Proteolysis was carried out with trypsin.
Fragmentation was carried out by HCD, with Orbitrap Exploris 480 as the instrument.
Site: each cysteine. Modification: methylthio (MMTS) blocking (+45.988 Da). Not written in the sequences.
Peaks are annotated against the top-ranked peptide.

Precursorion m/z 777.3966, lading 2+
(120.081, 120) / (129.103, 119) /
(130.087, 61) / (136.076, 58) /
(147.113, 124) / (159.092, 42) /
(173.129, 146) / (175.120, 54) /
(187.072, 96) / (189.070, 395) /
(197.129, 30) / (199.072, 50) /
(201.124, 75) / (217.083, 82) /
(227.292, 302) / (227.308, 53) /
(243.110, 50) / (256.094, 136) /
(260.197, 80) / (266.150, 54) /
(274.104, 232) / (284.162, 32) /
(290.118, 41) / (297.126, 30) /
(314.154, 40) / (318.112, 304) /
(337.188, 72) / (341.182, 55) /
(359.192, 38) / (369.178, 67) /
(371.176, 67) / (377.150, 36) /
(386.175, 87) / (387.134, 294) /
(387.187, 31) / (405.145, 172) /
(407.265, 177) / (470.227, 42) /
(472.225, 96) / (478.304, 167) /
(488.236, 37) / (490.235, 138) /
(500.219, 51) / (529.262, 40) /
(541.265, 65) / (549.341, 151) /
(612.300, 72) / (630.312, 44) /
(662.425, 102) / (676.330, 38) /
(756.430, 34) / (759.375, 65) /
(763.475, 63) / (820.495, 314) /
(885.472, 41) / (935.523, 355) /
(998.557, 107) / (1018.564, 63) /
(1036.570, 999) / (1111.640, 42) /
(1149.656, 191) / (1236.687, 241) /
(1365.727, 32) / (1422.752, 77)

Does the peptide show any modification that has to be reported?
No reportable modification.

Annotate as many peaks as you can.
| m/z | ion |
|---|---|
| 147.113 | y1 |
| 260.197 | y2 |
| 407.265 | y3 |
| 478.304 | y4 |
| 549.341 | y5 |
| 662.425 | y6 |
| 763.475 | y7 |
| 820.495 | y8 |
| 935.523 | y9 |
| 1036.570 | y10 |
| 1149.656 | y11 |
| 1236.687 | y12 |
| 1365.727 | y13 |
| 1422.752 | y14 |
| 189.070 | b2 |
| 318.112 | b3 |
| 405.145 | b4 |
| 129.103 | y1-H2O |
| 130.087 | y1-NH3 |
| 1018.564 | y10-H2O |
| 387.134 | b4-H2O |
| 500.219 | b5-H2O |
| 290.118 | a3 |
| 377.150 | a4 |
| 173.129 | internal SI-CO |
| 187.072 | internal GE |
| 199.072 | internal ES-H2O |
| 201.124 | internal SI |
| 217.083 | internal ES |
| 256.094 | internal GES-H2O |
| 274.104 | internal GES |
| 387.187 | internal GESI |
| 120.081 | imm. F |

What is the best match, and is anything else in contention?
* MGESITDGTLAAFLK | 0.99

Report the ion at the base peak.
m/z 1036.570 is assigned as y10, that is, the last 10 residues (TDGTLAAFLK), charge 1+.

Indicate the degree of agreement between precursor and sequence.
We calculate m/z 777.3976, so the error is -1.3 ppm.

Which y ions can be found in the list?
y1, y2, y3, y4, y5, y6, y7, y8, y9, y10, y11, y12, y13 and y14.

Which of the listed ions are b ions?
b2, b3 and b4.